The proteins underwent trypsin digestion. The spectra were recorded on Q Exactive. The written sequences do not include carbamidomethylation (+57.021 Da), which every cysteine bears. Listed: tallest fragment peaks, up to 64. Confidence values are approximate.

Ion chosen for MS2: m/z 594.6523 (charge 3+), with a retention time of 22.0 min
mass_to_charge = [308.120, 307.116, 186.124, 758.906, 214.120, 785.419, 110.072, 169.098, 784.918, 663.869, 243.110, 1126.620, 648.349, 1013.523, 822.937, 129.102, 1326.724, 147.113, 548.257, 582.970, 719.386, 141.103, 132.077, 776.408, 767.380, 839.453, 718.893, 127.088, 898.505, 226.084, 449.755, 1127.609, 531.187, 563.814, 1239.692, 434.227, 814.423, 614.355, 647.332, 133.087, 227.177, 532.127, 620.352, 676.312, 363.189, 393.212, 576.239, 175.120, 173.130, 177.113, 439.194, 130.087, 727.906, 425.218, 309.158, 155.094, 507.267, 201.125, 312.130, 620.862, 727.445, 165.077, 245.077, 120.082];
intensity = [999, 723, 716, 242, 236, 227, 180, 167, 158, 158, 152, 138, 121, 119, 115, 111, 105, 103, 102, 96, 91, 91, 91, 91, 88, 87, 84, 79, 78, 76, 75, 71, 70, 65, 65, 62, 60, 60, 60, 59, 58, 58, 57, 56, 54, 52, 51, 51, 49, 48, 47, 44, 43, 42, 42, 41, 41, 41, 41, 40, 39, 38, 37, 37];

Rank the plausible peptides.
NVNQSLLDLHTLASEK 99%

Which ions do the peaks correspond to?
m/z 110.072: imm H
m/z 129.102: y1-18
m/z 130.087: y1-17
m/z 147.113: y1
m/z 173.130: internal SL-28
m/z 186.124: a2
m/z 201.125: internal SL
m/z 214.120: b2
m/z 227.177: internal LL
m/z 243.110: internal NQ
m/z 363.189: y3
m/z 393.212: y7^2+
m/z 434.227: y4
m/z 439.194: b4-17
m/z 449.755: y8^2+
m/z 507.267: y9^2+
m/z 563.814: y10^2+
m/z 620.352: y11^2+
m/z 648.349: y6
m/z 663.869: y12^2+
m/z 718.893: y13-18^2+
m/z 719.386: y13-17^2+
m/z 727.906: y13^2+
m/z 776.408: y14-17^2+
m/z 784.918: y14^2+
m/z 785.419: y7
m/z 898.505: y8
m/z 1013.523: y9
m/z 1126.620: y10
m/z 1239.692: y11
m/z 1326.724: y12

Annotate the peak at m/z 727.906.
mz=727.906; ion=y13^2+; description=the last 13 residues (QSLLDLHTLASEK), charge 2+

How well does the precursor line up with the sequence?
Since the calculated m/z is 594.6513, the error works out to +1.8 ppm.

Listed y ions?
y1, y3, y4, y6, y7, y8, y9, y10, y11, y12, y13 and y14.

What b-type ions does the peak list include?
b2.